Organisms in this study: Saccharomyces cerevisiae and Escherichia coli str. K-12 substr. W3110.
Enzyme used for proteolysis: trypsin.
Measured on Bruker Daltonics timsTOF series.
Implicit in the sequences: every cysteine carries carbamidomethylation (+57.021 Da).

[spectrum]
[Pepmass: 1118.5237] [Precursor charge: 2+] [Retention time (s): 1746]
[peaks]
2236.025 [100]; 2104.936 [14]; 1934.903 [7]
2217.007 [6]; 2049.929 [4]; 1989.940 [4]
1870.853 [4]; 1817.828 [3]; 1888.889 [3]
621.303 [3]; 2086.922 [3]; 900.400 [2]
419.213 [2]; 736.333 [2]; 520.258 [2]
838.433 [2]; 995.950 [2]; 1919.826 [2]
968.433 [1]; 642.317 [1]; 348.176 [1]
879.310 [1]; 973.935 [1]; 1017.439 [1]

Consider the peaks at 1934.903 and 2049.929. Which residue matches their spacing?
Measured gap 115.026 versus residue mass 115.027: a match to aspartate (D).

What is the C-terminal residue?
Leucine or isoleucine (L/I)

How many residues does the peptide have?
Length: 22 residues.

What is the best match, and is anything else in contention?
SVDPSRPVQYEGGGADTTATDI
Confidence in the match: 99%

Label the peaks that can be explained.
mz,ion
348.176,y3+
419.213,y4+
520.258,y5+
621.303,y6+
736.333,y7+
1934.903,y19+
2049.929,y20+
642.317,b6+
838.433,b8+
1817.828,b18+
2104.936,b21+
900.400,b18-H2O++
1870.853,b19-H2O+
2086.922,b21-H2O+
2236.025,precursor+